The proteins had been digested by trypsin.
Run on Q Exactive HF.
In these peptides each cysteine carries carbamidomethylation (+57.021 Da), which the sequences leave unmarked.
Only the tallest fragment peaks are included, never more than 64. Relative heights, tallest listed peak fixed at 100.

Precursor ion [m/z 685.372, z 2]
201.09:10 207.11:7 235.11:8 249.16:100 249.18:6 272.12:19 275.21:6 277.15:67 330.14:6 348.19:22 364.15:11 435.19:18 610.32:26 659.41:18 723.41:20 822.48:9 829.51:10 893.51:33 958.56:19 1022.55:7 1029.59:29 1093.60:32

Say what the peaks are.
y2 +KK = 275.21 | y5 +SM[+15.9949]T = 610.32 | y6 +L = 723.41 | y7 +V = 822.48 | y8 +A = 893.51 | y9 +E = 1022.55 | y10 +A = 1093.60 | b2 +IY = 277.15 | b3 +A = 348.19 | y6-CH4SO = 659.41 | y9-CH4SO = 958.56 | y10-CH4SO = 1029.59 | a2 = 249.16 | AE internal = 201.09 | YA-CO internal = 207.11 | YA internal = 235.11 | AEA internal = 272.12 | YAE internal = 364.15 | YAEA internal = 435.19

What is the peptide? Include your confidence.
IYAEAVLSM[+15.9949]TKK, 99%

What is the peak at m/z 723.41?
For m/z 723.41, the assignment is y6: the last 6 residues (LSMTKK), charge 1+.

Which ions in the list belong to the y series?
y2, y5, y6, y7, y8, y9 and y10.

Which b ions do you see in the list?
b2 and b3.